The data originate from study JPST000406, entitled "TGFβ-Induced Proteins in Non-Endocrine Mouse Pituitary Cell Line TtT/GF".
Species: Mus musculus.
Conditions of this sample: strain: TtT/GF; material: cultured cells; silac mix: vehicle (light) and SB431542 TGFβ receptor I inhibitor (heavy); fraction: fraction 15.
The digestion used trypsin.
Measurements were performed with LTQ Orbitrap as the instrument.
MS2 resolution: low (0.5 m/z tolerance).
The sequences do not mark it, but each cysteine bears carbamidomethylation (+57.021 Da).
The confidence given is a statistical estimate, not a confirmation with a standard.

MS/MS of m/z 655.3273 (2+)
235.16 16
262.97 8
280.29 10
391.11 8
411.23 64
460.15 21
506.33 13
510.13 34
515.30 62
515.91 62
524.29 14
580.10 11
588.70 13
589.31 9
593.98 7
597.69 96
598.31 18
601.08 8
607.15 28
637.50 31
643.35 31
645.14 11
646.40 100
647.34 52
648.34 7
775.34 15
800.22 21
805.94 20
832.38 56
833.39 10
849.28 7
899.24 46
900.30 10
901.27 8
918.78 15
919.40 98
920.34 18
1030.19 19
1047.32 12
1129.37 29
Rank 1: DFQSGQHVMVR(+6) - firm, 99%
Molecular formula: C49[13C]6H86N18O17S
Mass error: +4.6 ppm
Backbone bonds with an ion: 9 of 10
Source protein: Vesicle-fusing ATPase (Nsf, P46460)
Residues whose order the peaks leave open: Q6-H7
Peak identities: parent-H2O 2+ 646.40, y8 919.40, y10 2+ 597.69, y3 411.23, b9 2+ 515.91, y7 832.38, b8 899.24, y4 510.13, b10 1129.37, b7 800.22, b4-H2O or y8 2+ 460.15, b9 1030.19, y8 M+1 920.34, a2 235.16, y6 775.34, y9 2+ 524.29, y9 1047.32, b6-H2O 645.14, y7 M+1 833.39, y2 280.29, b8 M+1 900.30, b3 391.11, b2 262.97